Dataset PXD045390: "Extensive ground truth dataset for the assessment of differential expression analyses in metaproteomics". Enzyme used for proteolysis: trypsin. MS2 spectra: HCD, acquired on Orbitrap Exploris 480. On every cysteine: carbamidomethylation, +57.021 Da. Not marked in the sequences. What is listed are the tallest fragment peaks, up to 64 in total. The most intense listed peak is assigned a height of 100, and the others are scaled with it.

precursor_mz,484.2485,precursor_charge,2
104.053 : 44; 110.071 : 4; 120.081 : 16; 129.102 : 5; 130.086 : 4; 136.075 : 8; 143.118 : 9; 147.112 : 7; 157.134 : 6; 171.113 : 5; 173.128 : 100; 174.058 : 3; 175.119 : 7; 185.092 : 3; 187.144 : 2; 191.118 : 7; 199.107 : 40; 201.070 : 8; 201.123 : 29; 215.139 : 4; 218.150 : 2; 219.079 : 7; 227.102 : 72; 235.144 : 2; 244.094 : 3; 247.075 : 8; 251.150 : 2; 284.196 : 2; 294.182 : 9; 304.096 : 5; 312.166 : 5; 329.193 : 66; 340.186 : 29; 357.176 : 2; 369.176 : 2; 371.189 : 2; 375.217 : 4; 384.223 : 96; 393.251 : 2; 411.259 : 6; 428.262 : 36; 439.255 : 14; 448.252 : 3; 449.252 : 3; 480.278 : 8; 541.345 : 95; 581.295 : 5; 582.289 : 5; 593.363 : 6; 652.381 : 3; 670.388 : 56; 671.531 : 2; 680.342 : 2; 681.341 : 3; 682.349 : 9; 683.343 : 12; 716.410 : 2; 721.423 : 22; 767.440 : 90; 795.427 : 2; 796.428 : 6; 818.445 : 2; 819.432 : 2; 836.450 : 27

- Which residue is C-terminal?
  K, lysine.

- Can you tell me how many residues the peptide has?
  It has 9 residues.

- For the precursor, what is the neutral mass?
  966.482 Da, from (m/z − 1.00728) × 2.

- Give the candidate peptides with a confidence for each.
  - MDGAISVFK: 99%

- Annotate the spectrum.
  m/z 104.053: imm M
m/z 120.081: imm F
m/z 129.102: y1-H2O
m/z 130.086: y1-NH3
m/z 147.112: y1
m/z 219.079: a2
m/z 247.075: b2
m/z 294.182: y2
m/z 304.096: b3
m/z 393.251: y3
m/z 480.278: y4
m/z 593.363: y5
m/z 721.423: y7
m/z 818.445: y8-H2O
m/z 819.432: y8-NH3
m/z 836.450: y8
Looks chimeric with: SLPELVPGR, 2+, precursor 484.28. Ions: y1 175.119, b2 201.123, y3 329.193, y4 428.262, y5 541.345, y6 670.388, y7 767.440